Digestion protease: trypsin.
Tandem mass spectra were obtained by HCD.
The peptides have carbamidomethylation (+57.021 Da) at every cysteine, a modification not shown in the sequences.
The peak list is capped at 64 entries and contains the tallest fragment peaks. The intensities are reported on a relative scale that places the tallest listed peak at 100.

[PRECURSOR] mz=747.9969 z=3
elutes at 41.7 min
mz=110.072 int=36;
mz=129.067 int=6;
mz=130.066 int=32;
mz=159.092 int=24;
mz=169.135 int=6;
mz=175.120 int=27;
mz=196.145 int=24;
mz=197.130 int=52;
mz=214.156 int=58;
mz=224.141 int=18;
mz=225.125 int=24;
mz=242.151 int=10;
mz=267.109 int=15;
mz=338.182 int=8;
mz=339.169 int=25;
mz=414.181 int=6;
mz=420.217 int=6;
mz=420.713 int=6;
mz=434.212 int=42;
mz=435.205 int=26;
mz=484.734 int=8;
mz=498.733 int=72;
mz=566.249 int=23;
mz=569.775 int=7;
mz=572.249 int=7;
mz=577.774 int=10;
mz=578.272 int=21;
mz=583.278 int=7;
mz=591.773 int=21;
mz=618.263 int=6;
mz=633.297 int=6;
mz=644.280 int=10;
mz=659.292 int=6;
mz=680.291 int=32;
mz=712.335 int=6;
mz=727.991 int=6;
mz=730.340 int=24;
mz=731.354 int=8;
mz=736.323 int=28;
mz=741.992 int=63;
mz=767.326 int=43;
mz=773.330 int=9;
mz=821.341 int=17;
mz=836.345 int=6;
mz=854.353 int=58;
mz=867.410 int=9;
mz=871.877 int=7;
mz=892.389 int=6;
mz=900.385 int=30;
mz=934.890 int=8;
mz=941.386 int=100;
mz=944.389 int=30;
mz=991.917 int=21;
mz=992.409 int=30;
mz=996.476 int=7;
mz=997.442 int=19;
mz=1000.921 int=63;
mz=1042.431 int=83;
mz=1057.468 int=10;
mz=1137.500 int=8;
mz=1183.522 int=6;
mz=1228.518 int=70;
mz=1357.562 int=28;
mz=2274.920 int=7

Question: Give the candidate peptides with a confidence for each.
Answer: {"QLNSGTFHEWTSSSNMMER": 0.99}

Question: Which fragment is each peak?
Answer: [(175.120, "y1"), (435.205, "y3"), (566.249, "y4"), (680.291, "y5"), (767.326, "y6"), (854.353, "y7"), (941.386, "y8"), (1042.431, "y9"), (1228.518, "y10"), (1357.562, "y11"), (821.341, "y13++"), (871.877, "y14++"), (900.385, "y15++"), (1000.921, "y17++"), (1057.468, "y18++"), (242.151, "b2"), (836.345, "y7-H2O"), (934.890, "y16-H2O++"), (991.917, "y17-H2O++"), (992.409, "y17-NH3++"), (224.141, "b2-H2O"), (225.125, "b2-NH3"), (338.182, "b3-H2O"), (339.169, "b3-NH3"), (583.278, "b6-H2O"), (731.354, "b7-NH3"), (867.410, "b8-H2O"), (434.212, "b8-H2O++"), (996.476, "b9-H2O"), (997.442, "b9-NH3"), (498.733, "b9-H2O++"), (1183.522, "b10-NH3"), (591.773, "b10-H2O++"), (773.330, "b14-NH3++"), (214.156, "a2"), (741.992, "parent-H2O+++"), (267.109, "int(HE)"), (414.181, "int(FHE)"), (110.072, "imm. H"), (159.092, "imm. W")]

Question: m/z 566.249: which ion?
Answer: Identity of m/z 566.249: y4 - the last 4 residues (MMER), charge 1+.

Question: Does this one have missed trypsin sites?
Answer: No missed cleavages.